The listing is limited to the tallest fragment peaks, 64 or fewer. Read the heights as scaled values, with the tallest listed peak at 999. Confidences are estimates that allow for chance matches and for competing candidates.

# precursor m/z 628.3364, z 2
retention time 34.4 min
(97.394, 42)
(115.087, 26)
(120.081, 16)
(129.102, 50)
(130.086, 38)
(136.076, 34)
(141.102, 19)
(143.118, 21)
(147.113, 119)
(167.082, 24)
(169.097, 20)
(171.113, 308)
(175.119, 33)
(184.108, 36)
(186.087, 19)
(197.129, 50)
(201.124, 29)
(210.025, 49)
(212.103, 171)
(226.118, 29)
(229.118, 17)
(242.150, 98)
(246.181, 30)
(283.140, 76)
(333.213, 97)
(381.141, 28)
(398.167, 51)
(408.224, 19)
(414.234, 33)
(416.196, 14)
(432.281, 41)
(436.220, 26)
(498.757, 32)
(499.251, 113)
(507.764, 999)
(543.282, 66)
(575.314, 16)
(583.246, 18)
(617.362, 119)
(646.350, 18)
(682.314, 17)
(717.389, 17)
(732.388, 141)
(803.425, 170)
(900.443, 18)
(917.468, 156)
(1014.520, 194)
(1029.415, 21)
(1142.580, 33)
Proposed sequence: LGAPNADGQVSVK
Conf.: 99%
PTMs: none | Theoretical neutral mass: 1254.6568 Da | Bond coverage: 11 of 12 | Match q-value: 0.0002 | Source protein: Costars domain-containing protein (PLOB_00021697, A0ABN8RJN6) | Location: 17-29 | Taxon: Porites lobata | Order not shown by the fragments: G8-Q9
What each peak is: 129.102 is y1-H2O, 130.086 is y1-NH3, 141.102 is int AP-CO, 143.118 is a2, 147.113 is y1, 169.097 is int AP, 171.113 is b2, 184.108 is int PN-CO, 186.087 is int NA, 212.103 is int PN, 226.118 is int GAP, 242.150 is b3, 246.181 is y2, 283.140 is int APN, 333.213 is y3, 398.167 is int PNAD, 414.234 is int QVSV, 432.281 is y4, 436.220 is b5-NH3, 498.757 is y10-H2O++, 499.251 is y10-NH3++, 507.764 is y10++, 543.282 is y11++, 583.246 is int PNADGQ, 617.362 is y6, 732.388 is y7, 803.425 is y8, 900.443 is y9-NH3, 917.468 is y9, 1014.520 is y10, 1142.580 is y12

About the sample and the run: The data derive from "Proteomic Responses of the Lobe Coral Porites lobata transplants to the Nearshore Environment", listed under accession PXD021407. The biological source of the sample is Porites lobata. The sample: material: coral fragment; extract: host S9 post-mitochondrial protein fraction, tryptic digest. The proteins were cleaved with trypsin. These are HCD spectra acquired on Q Exactive.